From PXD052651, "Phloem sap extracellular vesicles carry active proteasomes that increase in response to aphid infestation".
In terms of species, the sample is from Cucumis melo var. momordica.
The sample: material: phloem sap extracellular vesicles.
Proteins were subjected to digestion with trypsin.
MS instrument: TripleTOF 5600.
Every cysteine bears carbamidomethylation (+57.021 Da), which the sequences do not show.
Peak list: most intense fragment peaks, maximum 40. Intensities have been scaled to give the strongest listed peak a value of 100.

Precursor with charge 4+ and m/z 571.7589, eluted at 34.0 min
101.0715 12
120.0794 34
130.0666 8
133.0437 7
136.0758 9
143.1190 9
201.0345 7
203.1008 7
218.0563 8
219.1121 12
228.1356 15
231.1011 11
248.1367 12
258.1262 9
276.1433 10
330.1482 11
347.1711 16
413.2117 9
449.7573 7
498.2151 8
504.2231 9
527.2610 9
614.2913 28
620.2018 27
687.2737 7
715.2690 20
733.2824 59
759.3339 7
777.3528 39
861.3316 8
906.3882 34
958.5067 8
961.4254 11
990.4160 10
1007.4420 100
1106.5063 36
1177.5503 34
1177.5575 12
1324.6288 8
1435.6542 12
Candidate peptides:
1) GCEDTGLVQFAVTEYSNHEK (99%)
Chemical formula: C97H146N26O36S
Backbone bonds with an ion: 12 of 19
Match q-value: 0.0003
Observed mass: 2283.006 Da
What each peak is: 413.21: y3+; 527.26: y4+; 614.29: y5+; 777.35: y6+; 906.39: y7+; 1007.44: y8+; 504.22: y8++; 1106.51: y9+; 1177.55: y10+; 1324.63: y11+; 218.06: b2+; 620.20: b6+; 733.28: b7+; 130.07: y2-NH3++; 759.33: y6-H2O+; 990.42: y8-NH3+; 1435.65: y12-NH3+; 715.27: b7-H2O+; 219.11: int(FA); 228.14: int(VQ); 347.17: int(QFA); 101.07: immonium Q; 120.08: immonium F; 133.04: immonium C(cam); 136.08: immonium Y